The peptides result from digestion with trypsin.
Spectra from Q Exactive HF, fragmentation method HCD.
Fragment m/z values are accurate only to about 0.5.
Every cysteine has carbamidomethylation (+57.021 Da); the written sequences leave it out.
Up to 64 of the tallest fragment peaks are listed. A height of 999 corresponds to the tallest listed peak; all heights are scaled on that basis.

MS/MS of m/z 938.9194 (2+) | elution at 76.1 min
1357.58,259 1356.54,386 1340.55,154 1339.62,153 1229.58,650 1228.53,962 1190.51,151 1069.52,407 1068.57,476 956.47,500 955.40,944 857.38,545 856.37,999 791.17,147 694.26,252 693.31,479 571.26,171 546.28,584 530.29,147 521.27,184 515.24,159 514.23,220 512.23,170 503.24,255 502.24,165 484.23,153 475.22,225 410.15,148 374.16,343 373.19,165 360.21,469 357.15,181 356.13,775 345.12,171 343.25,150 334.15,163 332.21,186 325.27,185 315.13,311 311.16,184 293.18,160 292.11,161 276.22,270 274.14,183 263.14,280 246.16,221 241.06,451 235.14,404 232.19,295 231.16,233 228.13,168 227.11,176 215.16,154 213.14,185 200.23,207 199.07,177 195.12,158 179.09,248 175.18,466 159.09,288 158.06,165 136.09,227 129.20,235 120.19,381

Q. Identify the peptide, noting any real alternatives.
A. EEDFQCIVYFWQGR
Confidence in the match: 99%
Not ruled out: none

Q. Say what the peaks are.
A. 120.19 = Imm-F; 136.09 = Imm-Y; 158.06 = y1-NH3; 159.09 = Imm-W; 175.18 = y1; 215.16 = y2-NH3; 231.16 = a2; 232.19 = y2; 241.06 = b2-H2O; 343.25 = y3-NH3; 356.13 = b3-H2O; 357.15 = b3-H2O M+1; 360.21 = y3; 374.16 = b3; 503.24 = b4-H2O; 521.27 = b4; 546.28 = y4; 693.31 = y5; 694.26 = y5 M+1; 791.17 = b6-H2O; 856.37 = y6; 857.38 = y6 M+1; 955.40 = y7; 956.47 = y7 M+1; 1068.57 = y8; 1069.52 = y8 M+1; 1228.53 = y9; 1229.58 = y9 M+1; 1339.62 = y10-NH3; 1340.55 = y10-NH3 M+1; 1356.54 = y10; 1357.58 = y10 M+1